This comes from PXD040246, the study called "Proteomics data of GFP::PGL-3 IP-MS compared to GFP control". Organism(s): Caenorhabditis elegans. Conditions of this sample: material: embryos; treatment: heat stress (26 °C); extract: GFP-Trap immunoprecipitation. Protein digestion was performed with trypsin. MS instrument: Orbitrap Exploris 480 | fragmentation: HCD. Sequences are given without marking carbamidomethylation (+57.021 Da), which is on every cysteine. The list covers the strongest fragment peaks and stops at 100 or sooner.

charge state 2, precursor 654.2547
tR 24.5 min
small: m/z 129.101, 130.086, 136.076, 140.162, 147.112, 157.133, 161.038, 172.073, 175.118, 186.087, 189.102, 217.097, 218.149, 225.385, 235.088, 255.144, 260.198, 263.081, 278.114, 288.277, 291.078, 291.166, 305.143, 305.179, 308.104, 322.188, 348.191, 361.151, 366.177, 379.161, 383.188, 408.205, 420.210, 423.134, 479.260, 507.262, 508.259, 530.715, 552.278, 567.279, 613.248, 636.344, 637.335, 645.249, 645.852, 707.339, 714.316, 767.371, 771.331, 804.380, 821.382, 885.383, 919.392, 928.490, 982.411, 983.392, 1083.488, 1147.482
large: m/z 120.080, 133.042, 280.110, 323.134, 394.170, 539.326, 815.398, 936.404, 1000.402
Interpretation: CFDNGM[Oxidation]FDSAK
Posterior probability: 99%
Chemical formula: C54H78N14O20S2; Calculated monoisotopic mass: 1306.4958 Da; Cleavages seen: 10 of 10; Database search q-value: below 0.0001; Protein: Probable clathrin heavy chain 1 (chc-1, P34574); Taxon: Caenorhabditis elegans; Observed mass: 1306.495 Da; Order not fixed by the main ion series: none
Identified fragments: immonium F = 120.08 | y1-18 = 129.10 | y1-17 = 130.09 | a1 = 133.04 | y1 = 147.11 | int(NG) = 172.07 | y2 = 218.15 | a2 = 280.11 | y3 = 305.18 | b2 = 308.10 | y4 = 420.21 | b3 = 423.13 | y5 = 567.28 | p-18(2+) = 645.25 | y7-64 = 707.34 | y6 = 714.32 | y7 = 771.33 | y8-64 = 821.38 | y8 = 885.38 | y9-64 = 936.40 | y9-18 = 982.41 | y9-17 = 983.39 | y9 = 1000.40 | y10 = 1147.48